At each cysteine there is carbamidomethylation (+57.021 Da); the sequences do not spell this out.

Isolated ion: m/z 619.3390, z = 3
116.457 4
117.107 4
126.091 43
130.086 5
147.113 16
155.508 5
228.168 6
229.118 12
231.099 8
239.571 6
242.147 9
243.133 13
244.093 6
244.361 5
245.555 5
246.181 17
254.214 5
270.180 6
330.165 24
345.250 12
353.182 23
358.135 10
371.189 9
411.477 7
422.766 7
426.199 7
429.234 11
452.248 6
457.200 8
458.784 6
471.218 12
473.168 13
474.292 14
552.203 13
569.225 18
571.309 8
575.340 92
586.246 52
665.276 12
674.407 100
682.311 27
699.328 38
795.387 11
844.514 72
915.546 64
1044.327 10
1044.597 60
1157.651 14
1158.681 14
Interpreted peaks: 147.113 -> y1+ | 246.181 -> y2+ | 345.250 -> y3+ | 474.292 -> y4+ | 575.340 -> y5+ | 674.407 -> y6+ | 844.514 -> y7+ | 422.766 -> y7++ | 915.546 -> y8+ | 1044.597 -> y9+ | 229.118 -> b2+ | 457.200 -> b4+ | 586.246 -> b5+ | 699.328 -> b6+ | 130.086 -> y1-NH3+ | 569.225 -> b5-NH3+ | 682.311 -> b6-NH3+ | 795.387 -> b7-NH3+ | 231.099 -> int TE | 243.133 -> int EI | 244.093 -> int NE | 270.180 -> int K[Acetyl]V | 330.165 -> int VTE | 358.135 -> int NNE | 429.234 -> int VTEV | 471.218 -> int NNEI | 126.091 -> imm. K(ac)-NH3
Best candidate: LDNNEIIEAK[Acetyl]VTEVVK
Conf.: fairly confident
Formula: C81H138N20O29
Monoisotopic mass: 1854.9939 Da
Mass error: +0.7 ppm
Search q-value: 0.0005
Protein: Small ribosomal subunit protein bS1 (rpsA, Q99U14)
Protein positions: 105-120
Organism: Staphylococcus aureus
Observed mass: 1854.995 Da
Order not fixed by the main ion series: L1-D2

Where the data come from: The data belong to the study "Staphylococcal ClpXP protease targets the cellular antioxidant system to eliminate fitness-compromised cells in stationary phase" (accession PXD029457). In terms of species, the sample is from Staphylococcus aureus. The study asks how Staphylococcus aureus maintains population fitness in stationary phase after growth with excess glucose, proposing that acetate-induced protein damage triggers ClpXP-dependent cell death by degrading antioxidant capacity. Proteomes of a clpP mutant and wild type were compared in stationary phase, with three biological replicates per group. The proteins were cleaved with trypsin. Measurements were performed with Orbitrap Fusion Lumos as the instrument.